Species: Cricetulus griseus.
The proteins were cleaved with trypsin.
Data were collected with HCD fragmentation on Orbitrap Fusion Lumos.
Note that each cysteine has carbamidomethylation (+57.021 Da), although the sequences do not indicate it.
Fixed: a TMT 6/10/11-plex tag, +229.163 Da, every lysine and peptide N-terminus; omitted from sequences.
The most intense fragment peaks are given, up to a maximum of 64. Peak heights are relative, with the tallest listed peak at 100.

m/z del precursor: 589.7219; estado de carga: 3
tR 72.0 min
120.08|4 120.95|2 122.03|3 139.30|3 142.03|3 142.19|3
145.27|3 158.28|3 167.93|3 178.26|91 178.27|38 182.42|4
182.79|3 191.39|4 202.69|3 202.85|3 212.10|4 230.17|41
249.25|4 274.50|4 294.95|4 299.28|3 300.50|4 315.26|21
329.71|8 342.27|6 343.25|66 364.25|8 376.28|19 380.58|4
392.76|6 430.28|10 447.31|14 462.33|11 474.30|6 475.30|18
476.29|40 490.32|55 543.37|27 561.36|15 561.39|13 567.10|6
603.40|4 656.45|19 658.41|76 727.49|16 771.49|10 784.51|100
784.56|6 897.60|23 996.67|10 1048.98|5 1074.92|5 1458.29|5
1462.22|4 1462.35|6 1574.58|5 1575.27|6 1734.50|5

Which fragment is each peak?
mz,ion
230.17,intact tag
329.71,y4++
376.28,y1+
430.28,b2+
447.31,y2+
543.37,b3+
561.36,y3+
656.45,b4+
658.41,y4+
727.49,b5+
771.49,y5+
784.51,b6+
897.60,b7+
996.67,b8+

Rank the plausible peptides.
SIIIAGIVLPNAK 0.95

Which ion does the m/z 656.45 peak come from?
m/z 656.45 is identified as b4+, representing the first 4 residues (SIII), charge 1+.

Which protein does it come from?
Galectin (Lgals9, A0A9J7GD15), residues 237 to 249.

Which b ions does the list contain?
b2, b3, b4, b5, b6, b7 and b8.